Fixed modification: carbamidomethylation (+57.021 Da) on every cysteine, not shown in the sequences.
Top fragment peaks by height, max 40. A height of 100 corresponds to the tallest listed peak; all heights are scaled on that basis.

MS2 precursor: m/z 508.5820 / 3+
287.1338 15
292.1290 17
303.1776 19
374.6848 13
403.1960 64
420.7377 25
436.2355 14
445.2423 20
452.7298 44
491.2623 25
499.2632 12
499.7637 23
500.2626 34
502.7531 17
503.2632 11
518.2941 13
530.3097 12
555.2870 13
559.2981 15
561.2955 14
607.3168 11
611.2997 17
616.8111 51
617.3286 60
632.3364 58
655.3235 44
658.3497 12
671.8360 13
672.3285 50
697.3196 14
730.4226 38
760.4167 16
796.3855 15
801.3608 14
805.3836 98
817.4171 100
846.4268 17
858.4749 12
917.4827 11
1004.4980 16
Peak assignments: 518.2941: y4; 632.3364: y5; 445.2423: y7^2; 1004.4980: y8; 502.7531: y8^2; 559.2981: y9^2; 616.8111: y10^2; 292.1290: b2; 436.2355: y7-H2O^2; 671.8360: y11-H2O^2; 672.3285: y11-NH3^2
Hits:
- YQDIDEKNETLR [99%]
Monoisotopic mass: 1522.7264 Da; Precursor mass error: -1.4 ppm; Intensity explained: 26%; Bonds covered: 6 of 11; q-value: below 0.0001; Taxon: Myxococcus xanthus; Order taken from the database: Y1-Q2, E6-K7, E9-R12

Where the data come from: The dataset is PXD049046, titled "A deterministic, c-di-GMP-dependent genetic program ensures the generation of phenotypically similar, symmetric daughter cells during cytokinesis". The sample is from Myxococcus xanthus. Sample details: material: cells; treatment: biotin 100 µM and cephalexin 35 µg/ml; time: 4 h; medium: 1% CTT liquid medium; extract: streptavidin enrichment of biotinylated proteins, on-bead tryptic digest. Cleavage enzyme: trypsin. The instrument was Orbitrap Exploris 480, and the fragmentation method was HCD.